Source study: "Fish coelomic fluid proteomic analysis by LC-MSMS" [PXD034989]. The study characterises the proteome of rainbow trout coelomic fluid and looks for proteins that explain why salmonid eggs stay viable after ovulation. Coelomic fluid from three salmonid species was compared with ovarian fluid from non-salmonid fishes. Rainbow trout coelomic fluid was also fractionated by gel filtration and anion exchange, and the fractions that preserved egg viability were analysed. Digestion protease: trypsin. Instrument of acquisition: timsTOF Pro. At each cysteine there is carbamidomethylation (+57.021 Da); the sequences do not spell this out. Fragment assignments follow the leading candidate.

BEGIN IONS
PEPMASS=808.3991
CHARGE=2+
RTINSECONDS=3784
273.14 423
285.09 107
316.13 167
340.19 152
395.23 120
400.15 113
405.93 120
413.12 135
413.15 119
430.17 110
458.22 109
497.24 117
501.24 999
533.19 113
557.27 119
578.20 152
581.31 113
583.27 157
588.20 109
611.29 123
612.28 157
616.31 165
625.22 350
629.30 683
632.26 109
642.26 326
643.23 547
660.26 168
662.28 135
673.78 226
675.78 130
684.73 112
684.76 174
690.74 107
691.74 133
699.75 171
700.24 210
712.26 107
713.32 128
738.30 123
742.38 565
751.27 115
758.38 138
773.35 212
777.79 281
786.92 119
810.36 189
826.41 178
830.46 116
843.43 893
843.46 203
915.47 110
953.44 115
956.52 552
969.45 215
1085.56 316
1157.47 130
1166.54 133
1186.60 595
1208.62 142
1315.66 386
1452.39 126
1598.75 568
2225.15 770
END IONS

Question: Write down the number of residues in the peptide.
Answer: It contains 14 residues.

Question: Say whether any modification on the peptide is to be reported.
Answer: No modifications to list.

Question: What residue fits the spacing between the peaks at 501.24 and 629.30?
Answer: Gap of 128.06 observed, consistent with residue mass 128.06 for glutamine (Q).

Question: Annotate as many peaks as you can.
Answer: y5 501.24, y6 629.30, y7 742.38, y8 843.43, y9 956.52, y10 1085.56, y11 1186.60, y12 1315.66, b3 430.17, b5 660.26, b6 773.35, y6-H2O 611.29, y6-NH3 612.28, y8-NH3 826.41, b3-NH3 413.15, b5-H2O 642.26, b5-NH3 643.23, b8-H2O 969.45, a2 273.14

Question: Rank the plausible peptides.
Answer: NWETEITLQPDGGR, probability 90%

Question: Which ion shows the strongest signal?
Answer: m/z 501.24 is assigned as y5, that is, the last 5 residues (PDGGR), charge 1+.

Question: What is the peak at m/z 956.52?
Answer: m/z 956.52 represents y9, namely the last 9 residues (ITLQPDGGR), charge 1+.

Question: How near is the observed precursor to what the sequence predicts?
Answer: Referenced to the computed m/z of 808.3892, the error is +12.3 ppm.

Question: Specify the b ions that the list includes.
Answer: b3, b5 and b6.